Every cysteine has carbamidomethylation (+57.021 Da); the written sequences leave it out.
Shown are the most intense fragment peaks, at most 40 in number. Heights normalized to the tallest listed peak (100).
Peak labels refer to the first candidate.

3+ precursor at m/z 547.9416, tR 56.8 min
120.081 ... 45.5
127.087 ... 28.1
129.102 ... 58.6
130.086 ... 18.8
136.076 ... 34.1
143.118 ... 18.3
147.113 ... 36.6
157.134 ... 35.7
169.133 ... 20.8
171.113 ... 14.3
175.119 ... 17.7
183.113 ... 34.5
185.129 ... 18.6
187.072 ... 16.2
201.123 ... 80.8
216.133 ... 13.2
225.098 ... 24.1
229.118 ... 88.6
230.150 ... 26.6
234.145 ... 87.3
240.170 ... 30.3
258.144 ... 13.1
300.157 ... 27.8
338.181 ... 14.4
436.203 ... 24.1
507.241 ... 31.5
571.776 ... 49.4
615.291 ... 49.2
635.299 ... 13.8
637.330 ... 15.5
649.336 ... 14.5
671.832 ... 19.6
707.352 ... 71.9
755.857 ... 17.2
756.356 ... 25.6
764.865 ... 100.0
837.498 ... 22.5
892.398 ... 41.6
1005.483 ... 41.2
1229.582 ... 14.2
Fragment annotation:
147.113 → y1 +K
234.145 → y2 +S
436.203 → y4 +SD
507.241 → y5 +A
635.299 → y6 +Q
892.398 → y8 +EQ
1005.483 → y9 +L
571.776 → y10(2+) +H
1229.582 → y11 +S
615.291 → y11(2+)
671.832 → y12(2+) +L
707.352 → y13(2+) +A
764.865 → y14(2+) +D
229.118 → b2 +ID
300.157 → b3 +A
637.330 → b6 +LSH
129.102 → y1-H2O
130.086 → y1-NH3
216.133 → y2-H2O
755.857 → y14-H2O(2+)
756.356 → y14-NH3(2+)
201.123 → a2
157.134 → AL-CO internal
185.129 → AL internal
187.072 → DA internal
225.098 → SH internal
338.181 → LSH internal
Putative peptide: IDALSHLEQQASDSK
Reliability: 99%
Monoisotopic mass: 1640.8006 Da
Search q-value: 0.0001
Taxon: Giardia intestinalis
Stretches of unproven order: E8-Q9, S12-D13

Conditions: Sample source (organism): Giardia lamblia ATCC 50803. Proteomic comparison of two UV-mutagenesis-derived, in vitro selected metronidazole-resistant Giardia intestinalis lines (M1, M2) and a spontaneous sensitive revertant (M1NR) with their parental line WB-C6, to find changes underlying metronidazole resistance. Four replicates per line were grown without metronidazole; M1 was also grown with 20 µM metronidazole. Recorded for this sample: material: trophozoite cells; medium: TYI-S-33; strain: WB-C6; genotype: parental, metronidazole sensitive. Digestion of the proteins employed trypsin. For these measurements the instrument was Q Exactive Plus and fragmentation was done by HCD.